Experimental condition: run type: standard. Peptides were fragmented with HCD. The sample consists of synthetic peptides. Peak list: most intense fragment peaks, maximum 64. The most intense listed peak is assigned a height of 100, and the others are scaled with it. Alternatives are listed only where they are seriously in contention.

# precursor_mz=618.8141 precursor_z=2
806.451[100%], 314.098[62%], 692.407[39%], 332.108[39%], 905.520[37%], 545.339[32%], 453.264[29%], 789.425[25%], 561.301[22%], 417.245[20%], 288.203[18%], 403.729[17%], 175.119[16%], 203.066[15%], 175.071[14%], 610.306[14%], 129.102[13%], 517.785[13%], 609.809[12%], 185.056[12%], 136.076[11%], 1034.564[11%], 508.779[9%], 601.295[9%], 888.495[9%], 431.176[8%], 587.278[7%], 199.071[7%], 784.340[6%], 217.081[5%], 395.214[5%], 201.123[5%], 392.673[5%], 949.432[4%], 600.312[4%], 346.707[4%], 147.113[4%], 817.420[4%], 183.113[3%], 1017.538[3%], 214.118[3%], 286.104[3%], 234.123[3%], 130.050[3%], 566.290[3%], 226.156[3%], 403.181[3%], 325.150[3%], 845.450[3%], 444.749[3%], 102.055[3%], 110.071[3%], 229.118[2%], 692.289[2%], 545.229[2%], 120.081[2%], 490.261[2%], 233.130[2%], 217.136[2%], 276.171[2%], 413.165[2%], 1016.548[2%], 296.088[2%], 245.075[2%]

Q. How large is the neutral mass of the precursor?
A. 1235.614 Da, found by subtracting 1.00728 from the m/z and multiplying the difference by 2.

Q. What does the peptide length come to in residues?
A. Residues: 10.

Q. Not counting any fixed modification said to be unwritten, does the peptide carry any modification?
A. No, none.

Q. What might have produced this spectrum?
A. DSEVNFKELR
Reliability: very strong

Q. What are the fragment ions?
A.
- 102.055: immonium E
- 120.081: immonium F
- 175.071: a2
- 175.119: y1
- 185.056: b2-H2O
- 199.071: int. SE-H2O
- 201.123: int. EV-CO
- 203.066: b2
- 214.118: int. VN
- 217.081: int. SE
- 229.118: int. EV
- 276.171: int. FK
- 288.203: y2
- 314.098: b3-H2O
- 332.108: b3
- 346.707: y5^2+
- 395.214: y6-NH3^2+
- 403.181: a4
- 403.729: y6^2+
- 413.165: b4-H2O
- 417.245: y3
- 431.176: b4
- 444.749: y7-NH3^2+
- 453.264: y7^2+
- 508.779: y8-H2O^2+
- 517.785: y8^2+
- 545.339: y4
- 561.301: y9^2+
- 609.809: prec-H2O^2+
- 610.306: prec-NH3^2+
- 692.289: b6
- 692.407: y5
- 789.425: y6-NH3
- 806.451: y6
- 888.495: y7-NH3
- 905.520: y7
- 949.432: b8
- 1016.548: y8-H2O
- 1017.538: y8-NH3
- 1034.564: y8